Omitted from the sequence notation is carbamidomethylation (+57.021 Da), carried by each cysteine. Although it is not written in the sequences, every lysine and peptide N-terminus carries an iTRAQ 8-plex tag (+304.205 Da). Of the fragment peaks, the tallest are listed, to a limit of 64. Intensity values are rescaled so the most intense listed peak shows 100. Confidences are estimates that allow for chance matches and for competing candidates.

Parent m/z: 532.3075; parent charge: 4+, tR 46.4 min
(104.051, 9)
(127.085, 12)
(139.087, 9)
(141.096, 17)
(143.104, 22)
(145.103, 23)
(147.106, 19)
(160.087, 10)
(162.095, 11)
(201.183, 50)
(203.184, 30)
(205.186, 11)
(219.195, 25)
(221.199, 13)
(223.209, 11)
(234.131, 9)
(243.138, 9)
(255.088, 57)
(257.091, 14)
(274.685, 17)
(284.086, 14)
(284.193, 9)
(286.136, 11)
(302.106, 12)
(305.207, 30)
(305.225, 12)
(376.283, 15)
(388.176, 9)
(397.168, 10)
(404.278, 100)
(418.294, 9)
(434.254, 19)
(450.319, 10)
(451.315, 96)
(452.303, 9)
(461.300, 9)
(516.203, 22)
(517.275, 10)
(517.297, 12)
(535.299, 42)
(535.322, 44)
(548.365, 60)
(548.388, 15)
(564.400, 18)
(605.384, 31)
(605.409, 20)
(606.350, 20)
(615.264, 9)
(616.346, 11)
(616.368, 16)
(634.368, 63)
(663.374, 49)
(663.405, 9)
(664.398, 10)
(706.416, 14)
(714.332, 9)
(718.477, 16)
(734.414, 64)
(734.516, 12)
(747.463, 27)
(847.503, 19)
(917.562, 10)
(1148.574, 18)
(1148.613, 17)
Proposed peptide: VMAGALEGDIFIGPK [65%]; else VMAGALEGDLFIGPK [35%]
Measured neutral mass: 2125.201 Da
Peak identities, assuming the first:
451.315: y1
548.365: y2
274.685: y2²⁺
605.384: y3
718.477: y4
404.278: b1
535.322: b2
606.350: b3
663.374: b4
734.414: b5
847.503: b6
1148.574: b9
517.297: b2-H2O
376.283: a1
706.416: a5
286.136: internal GDI
104.051: imm M

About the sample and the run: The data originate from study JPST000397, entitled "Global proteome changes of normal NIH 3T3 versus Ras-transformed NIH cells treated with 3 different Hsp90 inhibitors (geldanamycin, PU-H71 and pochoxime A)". organism=Mus musculus. Sample conditions: material: cultured fibroblast cells; time: 24 h treatment; medium: DMEM with 10% fetal bovine serum; mixed in run: normal NIH-3T3 and Ras-transformed NIH-3T3 cells treated with vehicle (DMSO), geldanamycin, PU-H71 or pochoxime A. Cleavage enzyme: trypsin. Measurements were performed with TripleTOF 5600 as the instrument.